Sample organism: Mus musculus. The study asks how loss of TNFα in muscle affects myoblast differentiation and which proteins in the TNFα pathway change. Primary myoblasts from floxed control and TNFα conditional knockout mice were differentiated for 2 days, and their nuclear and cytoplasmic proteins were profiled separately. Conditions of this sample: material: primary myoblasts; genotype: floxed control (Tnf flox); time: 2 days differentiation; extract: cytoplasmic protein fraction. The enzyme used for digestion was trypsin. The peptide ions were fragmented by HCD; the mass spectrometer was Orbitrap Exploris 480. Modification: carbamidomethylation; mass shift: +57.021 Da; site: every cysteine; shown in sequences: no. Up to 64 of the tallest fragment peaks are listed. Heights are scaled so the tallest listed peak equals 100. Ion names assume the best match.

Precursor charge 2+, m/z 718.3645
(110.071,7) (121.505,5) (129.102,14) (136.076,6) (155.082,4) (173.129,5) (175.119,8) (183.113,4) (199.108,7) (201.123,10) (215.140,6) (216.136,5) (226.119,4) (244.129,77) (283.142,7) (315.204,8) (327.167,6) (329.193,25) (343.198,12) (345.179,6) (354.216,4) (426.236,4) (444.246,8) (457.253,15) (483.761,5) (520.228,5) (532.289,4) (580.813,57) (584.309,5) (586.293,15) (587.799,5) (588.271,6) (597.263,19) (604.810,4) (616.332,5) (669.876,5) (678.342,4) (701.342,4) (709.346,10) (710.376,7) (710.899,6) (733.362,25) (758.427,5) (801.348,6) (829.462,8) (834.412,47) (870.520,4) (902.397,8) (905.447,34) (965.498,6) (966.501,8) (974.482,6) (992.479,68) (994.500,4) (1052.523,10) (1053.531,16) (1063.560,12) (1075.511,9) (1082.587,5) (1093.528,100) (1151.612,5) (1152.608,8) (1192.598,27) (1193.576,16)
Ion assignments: y1 +R 175.119, y3 +PG 329.193, y4 +Q 457.253, y5 +E 586.293, y6 +F 733.362, y7 +T 834.412, y8 +A 905.447, y9 +S 992.479, y10 +T 1093.528, y11 +V 1192.598, b3 +SGV 244.129, b4 +V 343.198, b5 +T 444.246, y10-H2O 1075.511, y11-H2O++ 587.799, b3-H2O 226.119, b5-H2O 426.236, b7-H2O 584.309, a3 216.136, a4 315.204, internal PG 155.082, internal VT-CO 173.129, internal VT-H2O 183.113, internal VT 201.123, internal QPG 283.142
Possible identities:
#1 SGVVTSATFEQPGR	99%
Chemical formula: C61H98N18O22 | Explained intensity: 62% | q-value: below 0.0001 | Measured neutral mass: 1434.714 Da | Residues whose order the peaks leave open: S1-V3, P12-G13